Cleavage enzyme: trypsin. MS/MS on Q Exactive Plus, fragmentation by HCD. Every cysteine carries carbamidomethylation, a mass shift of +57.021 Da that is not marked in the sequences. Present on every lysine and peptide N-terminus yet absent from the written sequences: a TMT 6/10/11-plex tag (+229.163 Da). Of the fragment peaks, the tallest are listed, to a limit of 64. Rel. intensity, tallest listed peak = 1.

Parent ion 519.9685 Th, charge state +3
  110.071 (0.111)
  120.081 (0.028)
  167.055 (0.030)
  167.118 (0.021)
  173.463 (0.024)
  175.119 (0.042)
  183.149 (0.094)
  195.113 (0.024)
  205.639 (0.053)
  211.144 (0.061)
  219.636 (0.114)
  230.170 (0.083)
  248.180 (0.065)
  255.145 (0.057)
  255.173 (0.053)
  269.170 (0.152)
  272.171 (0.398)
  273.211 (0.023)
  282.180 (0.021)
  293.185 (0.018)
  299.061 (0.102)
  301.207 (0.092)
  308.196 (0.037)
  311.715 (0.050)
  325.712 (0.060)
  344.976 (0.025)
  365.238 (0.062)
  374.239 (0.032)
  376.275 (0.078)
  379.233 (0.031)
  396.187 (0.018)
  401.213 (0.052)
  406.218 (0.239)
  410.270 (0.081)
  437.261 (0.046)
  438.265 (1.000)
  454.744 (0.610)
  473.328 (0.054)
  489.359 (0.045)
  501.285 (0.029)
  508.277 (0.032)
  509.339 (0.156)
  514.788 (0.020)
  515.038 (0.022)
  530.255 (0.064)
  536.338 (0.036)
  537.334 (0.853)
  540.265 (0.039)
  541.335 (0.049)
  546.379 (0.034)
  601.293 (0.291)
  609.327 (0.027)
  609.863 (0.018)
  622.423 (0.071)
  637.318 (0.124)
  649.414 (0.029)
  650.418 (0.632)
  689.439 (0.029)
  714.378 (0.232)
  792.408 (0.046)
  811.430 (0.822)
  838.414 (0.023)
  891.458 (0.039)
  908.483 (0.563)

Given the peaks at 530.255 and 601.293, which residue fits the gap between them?
The match is alanine (A): gap 71.038, residue mass 71.037.

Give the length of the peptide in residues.
It has 12 residues.

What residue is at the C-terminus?
Arginine, i.e. R.

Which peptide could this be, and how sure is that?
- AHVLPPLAEEPR	confident, 99%

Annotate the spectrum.
110.071: H immonium | 167.118: int(PP-CO) | 175.119: y1 | 183.149: int(LP-CO) | 195.113: int(PP) | 211.144: int(LP) | 219.636: b2²⁺ | 230.170: tag ion | 255.145: y2-NH3 | 269.170: b3²⁺ | 272.171: y2 | 273.211: a1 | 282.180: int(PLA) | 301.207: b1 | 308.196: int(LPP) | 325.712: b4²⁺ | 374.239: b5²⁺ | 379.233: int(PPLA) | 401.213: y3 | 406.218: y7²⁺ | 410.270: a2 | 438.265: b2 | 454.744: y8²⁺ | 508.277: int(PPLAE) | 509.339: a3 | 530.255: y4 | 537.334: b3 | 540.265: int(PLAEE) | 601.293: y5 | 622.423: a4 | 637.318: int(PPLAEE) | 650.418: b4 | 714.378: y6 | 811.430: y7 | 891.458: y8-NH3 | 908.483: y8

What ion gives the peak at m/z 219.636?
Peak m/z 219.636 -> b2²⁺: the first 2 residues (AH), charge 2+.

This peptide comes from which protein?
ubiquitinyl hydrolase 1 (CTHT_0061210, G0SF90, Chaetomium thermophilum), residues 81 to 92.